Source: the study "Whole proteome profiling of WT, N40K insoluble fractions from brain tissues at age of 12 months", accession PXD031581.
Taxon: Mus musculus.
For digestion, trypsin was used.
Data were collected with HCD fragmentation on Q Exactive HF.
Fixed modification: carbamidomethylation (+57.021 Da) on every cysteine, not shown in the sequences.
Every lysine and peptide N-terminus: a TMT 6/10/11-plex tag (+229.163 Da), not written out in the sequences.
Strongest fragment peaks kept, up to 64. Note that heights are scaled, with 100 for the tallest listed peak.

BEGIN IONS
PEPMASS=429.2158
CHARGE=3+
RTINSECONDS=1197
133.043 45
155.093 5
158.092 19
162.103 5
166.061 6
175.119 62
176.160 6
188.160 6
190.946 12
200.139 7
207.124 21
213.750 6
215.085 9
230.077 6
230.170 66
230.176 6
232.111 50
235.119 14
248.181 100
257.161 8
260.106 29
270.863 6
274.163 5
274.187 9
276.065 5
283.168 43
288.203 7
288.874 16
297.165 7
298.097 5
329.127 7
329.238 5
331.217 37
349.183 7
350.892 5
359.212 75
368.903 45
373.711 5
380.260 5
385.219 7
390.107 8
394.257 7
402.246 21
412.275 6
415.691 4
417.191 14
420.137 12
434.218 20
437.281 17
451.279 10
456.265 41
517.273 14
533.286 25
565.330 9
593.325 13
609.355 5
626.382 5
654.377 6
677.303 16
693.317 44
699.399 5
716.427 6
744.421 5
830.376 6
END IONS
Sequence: EPHCVCVR
Estimated probability: 99%
Chemical formula: C50[13C]4H89N16[15N]O15S2; Calculated monoisotopic mass: 1284.6270 Da; Cleavages seen: 7 of 7; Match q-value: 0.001; Protein: Neuferricin (Cyb5d2, Q5SSH8); Precursor neutral mass: 1284.626 Da; Stretches of unproven order: none
Assigned peaks: {"133.043": "imm(C(cam))", "158.092": "y(1)-NH3", "175.119": "y(1)", "230.170": "intact tag", "257.161": "y(2)-NH3", "274.187": "y(2)", "297.165": "b(3)(2+)", "331.217": "a(1)", "359.212": "b(1)", "415.691": "y(6)(2+)", "417.191": "y(3)-NH3", "420.137": "internal CVC", "434.218": "y(3)", "456.265": "b(2)", "533.286": "y(4)", "565.330": "a(3)", "593.325": "b(3)", "693.317": "y(5)", "830.376": "y(6)"}